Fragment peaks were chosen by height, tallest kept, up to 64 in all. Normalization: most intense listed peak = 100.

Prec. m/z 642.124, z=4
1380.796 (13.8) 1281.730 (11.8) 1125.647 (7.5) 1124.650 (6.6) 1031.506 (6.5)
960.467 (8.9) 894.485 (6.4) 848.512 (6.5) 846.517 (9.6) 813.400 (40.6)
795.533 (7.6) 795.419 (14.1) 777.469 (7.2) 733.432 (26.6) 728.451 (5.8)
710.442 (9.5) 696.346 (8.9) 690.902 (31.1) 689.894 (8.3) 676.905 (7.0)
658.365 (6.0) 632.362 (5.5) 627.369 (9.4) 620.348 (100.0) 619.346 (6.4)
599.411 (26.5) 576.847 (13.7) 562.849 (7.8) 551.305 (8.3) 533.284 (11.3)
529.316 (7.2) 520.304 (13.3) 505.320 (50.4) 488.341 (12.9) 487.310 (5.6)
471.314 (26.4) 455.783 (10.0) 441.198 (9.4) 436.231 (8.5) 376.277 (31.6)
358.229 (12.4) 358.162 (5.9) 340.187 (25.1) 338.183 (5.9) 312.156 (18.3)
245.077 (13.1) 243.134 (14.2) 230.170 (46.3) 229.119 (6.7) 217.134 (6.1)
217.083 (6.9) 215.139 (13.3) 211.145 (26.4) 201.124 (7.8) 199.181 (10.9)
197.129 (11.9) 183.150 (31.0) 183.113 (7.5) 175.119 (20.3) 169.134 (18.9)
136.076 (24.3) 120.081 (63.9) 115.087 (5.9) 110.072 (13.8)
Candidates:
1) QLK[+229.1629]PVDELEVPLELIDEK[+229.1629], high
Modified residues: a TMT 6/10/11-plex tag on K3 and a TMT 6/10/11-plex tag on K18
Chemical formula: C111[13C]8H199N23[15N]2O36
Intensity explained: 45%
Protein: Large ribosomal subunit protein mL40 (mRpL40, Q9VGP7)
Protein positions: 73-90
Species: Drosophila melanogaster
Fragment assignments: [(230.170, "tag ion"), (312.156, "internal PVD"), (340.187, "internal PLE"), (358.162, "internal DEL"), (376.277, "y(1)"), (441.198, "internal PVDE"), (455.783, "b(6)²⁺"), (487.310, "y(2)-H2O"), (505.320, "y(2)"), (520.304, "b(7)²⁺"), (576.847, "b(8)²⁺"), (599.411, "b(3)"), (620.348, "y(3)"), (632.362, "b(9)-H2O²⁺"), (690.902, "b(10)²⁺"), (733.432, "y(4)"), (795.533, "b(5)"), (846.517, "y(5)"), (1281.730, "b(9)"), (1380.796, "b(10)")]

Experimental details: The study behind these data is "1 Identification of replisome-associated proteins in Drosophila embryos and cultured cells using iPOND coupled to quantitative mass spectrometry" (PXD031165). The material is from Drosophila melanogaster. Conditions of this sample: extract: iPOND streptavidin pull-down of EdU-labelled nascent chromatin; multiplexed conditions: EdU pulse and thymidine chase replicates. The protease used was trypsin. How were the ions fragmented? By HCD.